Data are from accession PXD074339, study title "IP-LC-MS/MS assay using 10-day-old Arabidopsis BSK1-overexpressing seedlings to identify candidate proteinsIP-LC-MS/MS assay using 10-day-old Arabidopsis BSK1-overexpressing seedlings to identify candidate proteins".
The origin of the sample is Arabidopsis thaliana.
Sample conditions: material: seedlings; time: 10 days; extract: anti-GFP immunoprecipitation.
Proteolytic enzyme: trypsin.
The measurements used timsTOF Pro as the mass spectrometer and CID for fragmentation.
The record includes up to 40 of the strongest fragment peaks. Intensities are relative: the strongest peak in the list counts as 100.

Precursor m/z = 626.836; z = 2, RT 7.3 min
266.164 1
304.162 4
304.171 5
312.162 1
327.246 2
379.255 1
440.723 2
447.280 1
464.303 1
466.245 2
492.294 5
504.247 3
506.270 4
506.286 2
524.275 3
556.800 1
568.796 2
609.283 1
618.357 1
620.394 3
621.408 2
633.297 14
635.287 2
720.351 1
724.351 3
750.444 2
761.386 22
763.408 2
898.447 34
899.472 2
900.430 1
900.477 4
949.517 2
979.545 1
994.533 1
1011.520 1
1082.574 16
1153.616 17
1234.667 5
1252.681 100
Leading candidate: VAAIHKEAEER
Confidence: 99%
Modified residues: none
Chemical formula: C53H89N17O18
Calculated monoisotopic mass: 1251.6571 Da
Backbone bonds with an ion: 8 of 10
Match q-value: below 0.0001
Labelled peaks: 1252.681 precursor+ | 898.447 y7+ | 761.386 y6+ | 1153.616 y10+ | 1082.574 y9+ | 633.297 y5+ | 492.294 b5+ | 304.162 y2+ | 506.270 y8++ | 620.394 b6+ | 504.247 y4+ | 568.796 y10-NH3++ | 440.723 y7-H2O++ | 949.517 b9+ | 466.245 HKEA internal | 464.303 a5+ | 1011.520 y8+ | 266.164 HK internal